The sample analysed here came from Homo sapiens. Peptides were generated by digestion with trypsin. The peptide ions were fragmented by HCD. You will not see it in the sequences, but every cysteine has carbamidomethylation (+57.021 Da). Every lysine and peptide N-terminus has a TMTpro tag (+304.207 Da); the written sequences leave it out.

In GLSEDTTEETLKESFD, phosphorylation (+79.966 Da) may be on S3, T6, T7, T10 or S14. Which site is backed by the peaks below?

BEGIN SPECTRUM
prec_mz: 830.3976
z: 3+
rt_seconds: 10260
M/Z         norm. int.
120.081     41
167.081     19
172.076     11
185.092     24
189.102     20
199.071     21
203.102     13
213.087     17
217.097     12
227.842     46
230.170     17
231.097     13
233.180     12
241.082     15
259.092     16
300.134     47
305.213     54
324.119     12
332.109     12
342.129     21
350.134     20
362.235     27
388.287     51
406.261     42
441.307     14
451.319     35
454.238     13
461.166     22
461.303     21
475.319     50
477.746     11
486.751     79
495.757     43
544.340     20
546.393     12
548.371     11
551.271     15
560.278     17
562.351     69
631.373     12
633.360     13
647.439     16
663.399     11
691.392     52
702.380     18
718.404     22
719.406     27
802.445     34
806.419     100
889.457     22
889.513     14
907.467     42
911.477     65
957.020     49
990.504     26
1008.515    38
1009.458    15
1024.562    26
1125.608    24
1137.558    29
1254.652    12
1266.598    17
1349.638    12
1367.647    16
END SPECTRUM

On the basis of b12++ at 957.020, y5+ at 1009.458 and b10+ at 1367.647, the site that fits is S14, not T10. It is S14, and not T7, that fits b12++ at 957.020, b7+ at 1008.515 and b8+ at 1137.558. Placement on S14 fits b6+ at 907.467, b12++ at 957.020 and b7+ at 1008.515; placement on T6 does not. S14 is the modified position, so the peptide reads GLSEDTTEETLKES(+79.97)FD.

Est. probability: 99%
Peaks accounted for:
b5+	806.419
b3+	562.351
y5-H3PO4+	911.477
cleaved tag	305.213
b4+	691.392
b2+	475.319
b12++	957.020
b6+	907.467
imm(F)	120.081
b7+	1008.515
b8+	1137.558
b1+	362.235
y6-H3PO4+	1024.562
b7-H2O+	990.504
internal-TT-H2O	185.092
y7-H3PO4+	1125.608
b6-H2O+	889.457
b3-H2O+	544.340
y3-H3PO4+	350.134
internal-TE-H2O	213.087
b9+	1266.598
internal-EE	259.092
b10+	1367.647
internal-TLK	647.439
y5+	1009.458
internal-EE-H2O	241.082
internal-TT	203.102
internal-TE	231.097
internal-LK	546.393
b10-H2O+	1349.638
y8-H3PO4+	1254.652
internal-SED	332.109
a4+	663.399